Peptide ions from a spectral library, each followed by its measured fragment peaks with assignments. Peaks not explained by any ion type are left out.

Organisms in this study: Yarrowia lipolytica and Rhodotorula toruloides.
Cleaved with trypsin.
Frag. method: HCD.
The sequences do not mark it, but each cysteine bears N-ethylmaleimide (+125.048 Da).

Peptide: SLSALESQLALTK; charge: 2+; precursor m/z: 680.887
129.102 7 y1-H2O
147.112 10 y1
159.076 8 int(SA)
173.128 79 a2
201.123 37 b2
243.133 8 int(LE)
248.160 19 y2
270.144 14 b3-H2O
272.161 6 int(LSA)
288.155 19 b3
313.187 6 int(QLA)
341.182 38 b4-H2O
359.192 15 b4
361.244 18 y3
432.281 17 y4
444.282 8 a5
454.266 11 b5-H2O
472.277 6 b5
501.795 12 y9(2+)
545.364 10 y5
571.826 7 y11-H2O(2+)
583.312 7 b6-H2O
671.875 10 prec-H2O(2+)
673.423 9 y6
760.456 66 y7
871.488 10 y8-H2O
889.499 99 y8
1002.582 63 y9
1073.617 35 y10
1160.651 100 y11
Conf.: near certain

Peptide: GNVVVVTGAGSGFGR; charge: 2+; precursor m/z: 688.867
172.071 41 b2
243.146 10 a3
271.140 71 b3
342.214 12 a4
370.209 44 b4
436.227 8 y4
441.282 7 a5
452.253 8 b5-NH3
469.279 26 b5
568.345 7 b6
580.288 26 y6
651.324 15 y7
669.405 7 b7
708.346 63 y8
809.396 77 y9
908.464 95 y10
1007.536 100 y11
1106.600 31 y12
Conf.: near certain

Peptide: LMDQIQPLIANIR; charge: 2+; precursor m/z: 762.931
175.118 12 y1
217.135 13 a2
244.092 10 int(DQ)
245.130 9 b2
357.177 5 int(DQI)
473.280 15 y4
488.215 16 b4
586.367 5 y5
601.296 14 b5
729.365 7 b6
796.500 100 y7
924.558 70 y8
1037.643 24 y9
1280.729 14 y11
Conf.: near certain